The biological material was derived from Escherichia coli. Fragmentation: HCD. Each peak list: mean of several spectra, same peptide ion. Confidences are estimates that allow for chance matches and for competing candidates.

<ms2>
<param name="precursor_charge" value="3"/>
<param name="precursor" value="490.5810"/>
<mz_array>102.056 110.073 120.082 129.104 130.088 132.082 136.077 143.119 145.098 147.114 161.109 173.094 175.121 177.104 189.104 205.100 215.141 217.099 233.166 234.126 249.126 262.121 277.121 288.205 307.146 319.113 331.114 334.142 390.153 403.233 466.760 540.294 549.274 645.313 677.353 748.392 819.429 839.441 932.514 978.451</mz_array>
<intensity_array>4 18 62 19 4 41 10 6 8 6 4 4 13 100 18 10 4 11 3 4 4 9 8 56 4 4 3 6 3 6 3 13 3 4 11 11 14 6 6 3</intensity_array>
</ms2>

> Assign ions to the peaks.
ion	m/z
y1 +R	175.121
y2 +L	288.205
y3 +D	403.233
y4 +H	540.294
y5 +H	677.353
y6 +A	748.392
y7 +A	819.429
y8 +L	932.514
y8^2	466.760
b1 +(cam)-F	205.100
b2 +G	262.121
a1	177.104
a2	234.126
int. FE-CO	249.126
int. FE	277.121
int. GFE	334.142
int. HHD	390.153
Imm-E	102.056
Imm-H	110.073
Imm-F	120.082

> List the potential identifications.
1. (cam)-FGFELAAHHDLR (95%)